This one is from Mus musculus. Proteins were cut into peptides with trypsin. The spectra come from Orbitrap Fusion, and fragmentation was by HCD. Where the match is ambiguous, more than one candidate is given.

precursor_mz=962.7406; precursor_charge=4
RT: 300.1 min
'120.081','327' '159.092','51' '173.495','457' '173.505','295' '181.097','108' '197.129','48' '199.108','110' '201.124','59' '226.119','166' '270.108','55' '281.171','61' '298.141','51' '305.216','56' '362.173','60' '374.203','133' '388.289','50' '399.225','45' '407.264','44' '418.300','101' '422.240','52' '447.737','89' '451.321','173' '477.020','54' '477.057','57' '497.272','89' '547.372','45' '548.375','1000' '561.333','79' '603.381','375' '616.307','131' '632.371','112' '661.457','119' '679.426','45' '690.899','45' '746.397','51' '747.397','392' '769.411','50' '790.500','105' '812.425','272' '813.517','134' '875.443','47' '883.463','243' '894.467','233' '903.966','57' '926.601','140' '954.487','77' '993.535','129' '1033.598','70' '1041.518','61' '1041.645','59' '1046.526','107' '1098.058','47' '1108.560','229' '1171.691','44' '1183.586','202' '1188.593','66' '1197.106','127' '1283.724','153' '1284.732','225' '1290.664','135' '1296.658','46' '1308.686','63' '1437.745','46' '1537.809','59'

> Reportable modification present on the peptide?
Yes, namely a TMTpro tag on the N-terminus and deamidation on N19.

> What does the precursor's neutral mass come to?
Neutral mass = 4 × (m/z − 1.00728) = 3846.933 Da.

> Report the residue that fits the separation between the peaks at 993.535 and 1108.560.
gap=115.025; residue=aspartate (D); residue mass=115.027

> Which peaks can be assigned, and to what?
120.081,imm F
270.108,internal GPN[+0.9840]
305.216,tag ion
362.173,internal DFV
399.225,internal PTIS
561.333,b2
616.307,y5
632.371,b3
747.397,b4
769.411,y14^2
812.425,y7
875.443,y16^2
883.463,y8
894.467,b5
903.966,y17^2
954.487,y18^2
993.535,b6
1041.518,y20^2
1046.526,y9
1098.058,y21^2
1108.560,b7
1183.586,y10
1188.593,y23-NH3^2
1197.106,y23^2
1290.664,b9-H2O
1296.658,y11
1308.686,b9
1437.745,b10-H2O
1537.809,y14

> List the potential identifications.
[+304.2071]-QQADFVDLSFPTISSTGPN[+0.9840]GAIIHYAPVPETNR
Confidence in the match: firm
Other contenders: none close